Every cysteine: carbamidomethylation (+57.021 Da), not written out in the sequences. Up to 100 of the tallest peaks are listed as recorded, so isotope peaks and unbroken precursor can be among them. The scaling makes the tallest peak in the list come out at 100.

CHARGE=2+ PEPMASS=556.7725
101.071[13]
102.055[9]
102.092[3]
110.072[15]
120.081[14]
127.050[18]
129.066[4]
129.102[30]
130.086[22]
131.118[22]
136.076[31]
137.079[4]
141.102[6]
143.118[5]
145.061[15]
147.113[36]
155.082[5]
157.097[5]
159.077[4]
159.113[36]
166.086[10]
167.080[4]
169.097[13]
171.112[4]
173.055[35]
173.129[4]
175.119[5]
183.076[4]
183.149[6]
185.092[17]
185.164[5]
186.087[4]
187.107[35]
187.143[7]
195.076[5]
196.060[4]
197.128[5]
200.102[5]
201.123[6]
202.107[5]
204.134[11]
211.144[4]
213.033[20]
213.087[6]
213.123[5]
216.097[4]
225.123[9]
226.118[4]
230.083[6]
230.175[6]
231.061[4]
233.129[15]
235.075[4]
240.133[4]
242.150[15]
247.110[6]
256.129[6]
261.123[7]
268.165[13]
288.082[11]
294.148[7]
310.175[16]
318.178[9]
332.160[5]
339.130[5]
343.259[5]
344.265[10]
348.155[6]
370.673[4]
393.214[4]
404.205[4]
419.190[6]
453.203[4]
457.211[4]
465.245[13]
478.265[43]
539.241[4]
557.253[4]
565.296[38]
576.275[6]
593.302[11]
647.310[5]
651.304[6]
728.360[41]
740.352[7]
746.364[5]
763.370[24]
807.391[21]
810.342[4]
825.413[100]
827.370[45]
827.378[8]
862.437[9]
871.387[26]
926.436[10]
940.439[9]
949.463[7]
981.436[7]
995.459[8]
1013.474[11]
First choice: VSVSM[Oxidation]QFNGK, probability 99%
Modifications: oxidation on M5; Error: -2.5 ppm; Bonds covered: 9 of 9
Ion assignments: imm Q = 101.07, imm F = 120.08, y1-H2O = 129.10, y1-NH3 = 130.09, y1 = 147.11, a2 = 159.11, b2-H2O = 169.10, b2 = 187.11, y2 = 204.13, b3-H2O = 268.17, y3 = 318.18, y6++ = 370.67, y4 = 465.25, y5-NH3 = 576.28, y5 = 593.30, y7-CH4SO = 763.37, y7-NH3 = 810.34, y7 = 827.37, y8-CH4SO = 862.44, y8 = 926.44, y9-H2O = 995.46, y9 = 1013.47

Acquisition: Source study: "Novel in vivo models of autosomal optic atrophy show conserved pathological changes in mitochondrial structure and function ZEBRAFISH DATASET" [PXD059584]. The specimen is from Danio rerio. Sample conditions: material: larval heads. Proteolysis: trypsin. The mass spectrometer used for acquisition was Q Exactive. Where isotope peaks gave a fragment's charge, it was converted to its singly charged m/z.